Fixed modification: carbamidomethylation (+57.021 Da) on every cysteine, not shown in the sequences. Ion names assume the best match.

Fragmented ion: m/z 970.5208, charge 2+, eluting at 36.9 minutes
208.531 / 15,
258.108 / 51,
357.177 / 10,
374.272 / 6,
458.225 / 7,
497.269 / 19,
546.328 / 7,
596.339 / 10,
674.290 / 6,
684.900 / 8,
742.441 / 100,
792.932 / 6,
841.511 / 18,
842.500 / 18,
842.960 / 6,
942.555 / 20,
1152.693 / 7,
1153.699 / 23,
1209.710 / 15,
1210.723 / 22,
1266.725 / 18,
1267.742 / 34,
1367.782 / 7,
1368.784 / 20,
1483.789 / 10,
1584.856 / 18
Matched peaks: 374.272 y3 +KVK, 546.328 y5 +GD, 742.441 y7 +PV, 841.511 y8 +V, 942.555 y9 +T, 1152.693 y11 +PI, 1209.710 y12 +G, 1266.725 y13 +G, 1367.782 y14 +T, 258.108 b3 +GAE, 357.177 b4 +V, 458.225 b5 +T, 674.290 b7 +DT, 497.269 PVGDK internal, 596.339 PVGDKV internal, 1210.723 y12 13C
Rank 1: GAEVTDTGGPITVPVGDKVK - 99%
Mods: none
Precursor mass error: +0.4 ppm
Share of listed intensity explained: 67%
Cleavages seen: 12 of 19
Protein's organism: Amycolatopsis mediterranei
Measured neutral mass: 1939.027 Da

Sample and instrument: The sample was taken from Amycolatopsis mediterranei S699. Digested with trypsin. MS/MS acquired on Q Exactive.